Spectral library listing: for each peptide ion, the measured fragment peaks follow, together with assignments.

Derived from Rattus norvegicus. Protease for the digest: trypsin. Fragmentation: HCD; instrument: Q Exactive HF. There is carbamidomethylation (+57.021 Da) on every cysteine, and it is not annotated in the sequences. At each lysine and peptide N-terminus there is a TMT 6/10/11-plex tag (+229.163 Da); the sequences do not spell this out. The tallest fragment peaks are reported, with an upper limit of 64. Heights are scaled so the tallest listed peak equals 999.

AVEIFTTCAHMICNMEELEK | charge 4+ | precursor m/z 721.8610
101.072:51  102.056:244 [immonium E]  104.054:303 [immonium M]  110.072:169 [immonium H]  120.081:379 [immonium F]
133.043:58 [immonium C(cam)]  136.076:118  197.129:69  215.139:64 [internal-EI-CO]  230.115:55
230.171:215 [cleaved tag]  243.135:50 [internal-EI]  244.158:71 [y2-H2O++]  259.094:87 [internal-EE]  261.091:61 [internal-ME]
275.081:59 [internal-CN]  279.134:451  293.114:50  304.308:48  309.706:75 [y3++]
376.277:837 [y1]  380.184:65  416.745:48  428.308:139  445.768:55
487.309:120 [y2-H2O]  504.320:48  505.319:999 [y2]  529.318:132 [b3]  607.369:119
618.405:492 [y3]  642.403:192 [b4]  666.353:96  680.353:328 [b10++]  688.425:145
729.437:98 [y4-H2O]  731.877:51  745.873:335 [b11++]  747.450:366 [y4]  789.472:110 [b5]
802.414:289 [b12++]  830.533:68  832.478:113  835.492:124  836.926:116
840.478:50  858.484:66 [y5-H2O]  868.432:58  876.491:175 [y5]  882.430:185 [b13++]
893.949:59  925.450:78  936.548:94  939.454:492 [b14++]  979.551:72
1004.971:88 [b15++]  1005.477:128 [b15++ M+1]  1036.577:70  1064.607:109  1069.494:105 [b16++]
1134.024:103 [b17++]  1134.510:119  1165.649:129  1222.636:88 [b9]
Probability: 0.99